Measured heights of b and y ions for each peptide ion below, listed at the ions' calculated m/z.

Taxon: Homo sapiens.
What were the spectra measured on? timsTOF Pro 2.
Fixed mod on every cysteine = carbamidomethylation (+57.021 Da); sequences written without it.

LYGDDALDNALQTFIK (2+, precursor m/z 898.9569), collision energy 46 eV
260.197;0.51 y2
277.155;0.31 b2
334.176;0.03 b3
407.265;0.48 y3
449.203;0.26 b4
508.313;0.76 y4
564.230;1.00 b5
635.267;0.68 b6
636.372;0.15 y5
748.351;0.33 b7
749.456;0.81 y6
820.493;0.50 y7
863.378;0.34 b8
934.536;0.27 y8
977.421;0.19 b9
1048.458;0.22 b10
1049.563;0.48 y9
1161.542;0.21 b11
1162.647;0.43 y10
1233.684;0.58 y11
1348.711;0.26 y12
1463.738;0.03 y13
1520.759;0.38 y14

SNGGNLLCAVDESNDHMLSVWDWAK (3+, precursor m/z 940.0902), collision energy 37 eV
404.229;0.63 y3
543.252;0.50 b6
656.336;0.45 b7
859.386;0.52 y14^2
891.436;0.41 y7
966.433;0.62 y16^2
986.472;0.19 b10
1001.952;0.44 y17^2
1004.520;0.44 y8
1057.468;0.51 b20^2
1081.967;0.17 y18^2
1138.509;0.66 y19^2
1150.507;1.00 b21^2
1208.021;0.25 b22^2
1252.073;0.83 y21^2
1272.619;0.63 y10

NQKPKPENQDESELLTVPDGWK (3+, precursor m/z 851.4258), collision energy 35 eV
371.204;0.57 b3
390.214;0.66 y3
468.257;0.44 b4
505.241;0.32 y4
532.778;0.80 b9^2
579.314;0.32 y10^2
590.291;0.86 b10^2
596.352;0.47 b5
602.293;0.52 y5
654.813;0.73 b11^2
698.329;0.57 b12^2
701.362;0.47 y6
744.864;0.17 y13^2
762.850;0.59 b13^2
802.409;1.00 y7
819.392;0.48 b14^2
875.934;0.83 b15^2
915.493;0.49 y8
926.458;0.50 b16^2
930.437;0.05 y16^2
936.490;0.44 b8
975.992;0.57 b17^2
978.963;0.78 y17^2
1028.578;0.40 y9
1043.010;0.33 y18^2
1064.548;0.05 b9
1091.537;0.58 y19^2
1155.584;0.50 y20^2
1157.620;0.61 y10
1244.652;0.30 y11

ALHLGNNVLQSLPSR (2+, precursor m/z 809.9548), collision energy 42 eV
322.187;0.43 b3
472.288;0.08 y4
559.320;0.36 y5
687.378;1.00 y6
800.462;0.52 y7
819.447;0.57 b8
1013.574;0.43 y9
1127.617;0.22 y10
1184.638;0.05 y11

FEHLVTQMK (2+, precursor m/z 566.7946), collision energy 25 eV
278.153;0.18 y2
507.260;0.84 y4
527.261;0.45 b4
606.328;1.00 y5
626.330;0.35 b5
727.377;0.09 b6
855.436;0.31 b7
986.476;0.25 b8

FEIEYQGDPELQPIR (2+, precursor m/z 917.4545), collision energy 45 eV
277.118;0.61 b2
385.256;1.00 y3
390.202;0.71 b3
513.314;0.68 y4
519.245;0.29 b4
626.398;0.50 y5
682.308;0.56 b5
755.441;0.65 y6
810.367;0.42 b6
852.494;0.77 y7
867.388;0.79 b7
967.521;0.44 y8
982.415;0.62 b8
1024.542;0.79 y9
1152.601;0.29 y10
1315.664;0.77 y11
1444.707;0.36 y12
1557.791;0.31 y13

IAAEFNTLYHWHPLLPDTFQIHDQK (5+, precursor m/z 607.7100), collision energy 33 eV
385.208;0.17 b4
527.257;0.69 y4
532.277;0.42 b5
566.275;0.59 y9^2
614.801;0.66 y10^2
640.341;0.56 y5
742.359;0.51 b12^2
747.367;0.62 b7
768.400;0.83 y6
776.412;0.72 y13^2
903.970;0.41 b15^2
915.468;0.30 y7
1006.510;0.60 y16^2
1016.516;0.28 y8
1144.584;0.50 y18^2
1198.097;1.00 b20^2
1228.596;0.48 y10
1341.680;0.30 y11
1454.764;0.22 y12

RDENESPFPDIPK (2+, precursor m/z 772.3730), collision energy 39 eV
244.166;0.56 y2
515.221;0.69 b4
569.329;1.00 y5
644.263;0.69 b5
731.295;0.57 b6
828.348;0.84 b7
975.417;0.97 b8
1187.496;0.51 b10
1300.580;0.88 b11

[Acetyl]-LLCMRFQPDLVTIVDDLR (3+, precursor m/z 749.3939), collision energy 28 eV
365.708;0.34 y6^2
496.246;0.84 b7^2
522.308;1.00 y9^2
602.286;0.51 b9^2
628.348;0.76 y11^2
658.828;0.48 b10^2
692.378;0.49 y12^2
708.362;0.28 b11^2
716.358;0.04 b5
730.409;0.23 y6
758.886;0.65 b12^2
930.525;0.30 y8
991.485;0.58 b7
1043.609;0.42 y9
1158.636;0.25 y10
1203.565;0.27 b9
1255.689;0.24 y11
1316.649;0.22 b10

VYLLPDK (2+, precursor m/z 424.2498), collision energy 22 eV
262.140;0.21 y2
263.139;0.25 b2
585.361;1.00 y5
586.360;0.42 b5
701.387;0.17 b6
748.424;0.58 y6

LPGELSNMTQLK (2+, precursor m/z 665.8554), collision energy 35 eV
268.166;0.34 b3
397.208;1.00 b4
620.344;0.39 y5
842.408;0.17 b8
934.503;0.15 y8
1063.545;0.29 y9
1120.567;0.13 y10
1217.620;0.09 y11